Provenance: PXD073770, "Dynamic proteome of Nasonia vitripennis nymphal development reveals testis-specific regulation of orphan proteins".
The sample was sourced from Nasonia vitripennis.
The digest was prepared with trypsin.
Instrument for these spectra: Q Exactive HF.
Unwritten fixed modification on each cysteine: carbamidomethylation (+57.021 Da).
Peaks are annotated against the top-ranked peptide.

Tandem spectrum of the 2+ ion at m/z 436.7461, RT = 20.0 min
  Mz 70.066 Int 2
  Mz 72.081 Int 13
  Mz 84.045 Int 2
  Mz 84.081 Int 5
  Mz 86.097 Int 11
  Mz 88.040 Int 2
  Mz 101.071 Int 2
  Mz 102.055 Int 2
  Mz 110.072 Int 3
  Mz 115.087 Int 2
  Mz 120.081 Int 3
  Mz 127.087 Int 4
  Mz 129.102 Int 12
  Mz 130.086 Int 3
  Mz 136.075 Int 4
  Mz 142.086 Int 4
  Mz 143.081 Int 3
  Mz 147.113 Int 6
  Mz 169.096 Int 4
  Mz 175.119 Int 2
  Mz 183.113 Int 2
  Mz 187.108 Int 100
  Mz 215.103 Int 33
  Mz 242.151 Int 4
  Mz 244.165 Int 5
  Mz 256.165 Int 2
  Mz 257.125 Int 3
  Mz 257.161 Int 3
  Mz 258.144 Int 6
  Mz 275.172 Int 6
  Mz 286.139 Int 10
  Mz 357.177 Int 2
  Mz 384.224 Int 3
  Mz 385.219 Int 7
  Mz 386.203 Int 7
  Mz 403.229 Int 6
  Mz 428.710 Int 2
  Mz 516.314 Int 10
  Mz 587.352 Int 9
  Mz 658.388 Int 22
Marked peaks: imm(V) at 72.081, imm(Q-NH3) at 84.045, imm(K-NH3) at 84.081, imm(L/I) at 86.097, a_1 at 88.040, imm(Q) at 101.071, int(AA-CO) at 115.087, y_1-H2O at 129.102, y_1-NH3 at 130.086, int(AA) at 143.081, y_1 at 147.113, a_2 at 187.108, b_2 at 215.103, int(IQ) at 242.151, int(AAI) at 256.165, int(QQ) at 257.125, y_2-H2O at 257.161, a_3 at 258.144, y_2 at 275.172, b_3 at 286.139, b_4 at 357.177, int(AAIQ) at 384.224, y_3-H2O at 385.219, y_3-NH3 at 386.203, y_3 at 403.229, y_4 at 516.314, y_5 at 587.352, y_6 at 658.388
Proposed sequence: DVAAIQQK (prob. 99%)
Monoisotopic mass: 871.4763 Da | Cleavages seen: 6 of 7 | Neutral mass: 871.478 Da | Order not fixed by the main ion series: D1-V2